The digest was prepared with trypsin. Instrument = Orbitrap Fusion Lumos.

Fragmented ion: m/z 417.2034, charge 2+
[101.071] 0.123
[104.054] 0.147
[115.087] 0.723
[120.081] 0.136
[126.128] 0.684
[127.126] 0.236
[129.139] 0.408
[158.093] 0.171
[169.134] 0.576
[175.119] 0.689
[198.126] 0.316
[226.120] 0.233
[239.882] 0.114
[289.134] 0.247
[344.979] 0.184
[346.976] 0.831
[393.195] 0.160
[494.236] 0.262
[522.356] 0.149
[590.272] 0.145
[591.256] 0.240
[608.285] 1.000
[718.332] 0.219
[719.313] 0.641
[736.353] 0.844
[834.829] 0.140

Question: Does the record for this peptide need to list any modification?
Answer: No, none to report.

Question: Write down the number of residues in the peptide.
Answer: Length: 7 residues.

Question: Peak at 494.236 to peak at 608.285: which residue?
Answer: A residue mass of 114.043, that of asparagine (N), matches the observed gap of 114.049.

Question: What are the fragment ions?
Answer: y1 +R at 175.119; y3 +SM at 393.195; y4 +T at 494.236; y5 +N at 608.285; y6 +Q at 736.353; b2 +PQ at 226.120; y1-NH3 at 158.093; y2-NH3 at 289.134; y5-H2O at 590.272; y5-NH3 at 591.256; y6-H2O at 718.332; y6-NH3 at 719.313; a2 at 198.126; imm Q at 101.071; imm M at 104.054

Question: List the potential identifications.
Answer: PQNTSMR (prob. 0.99)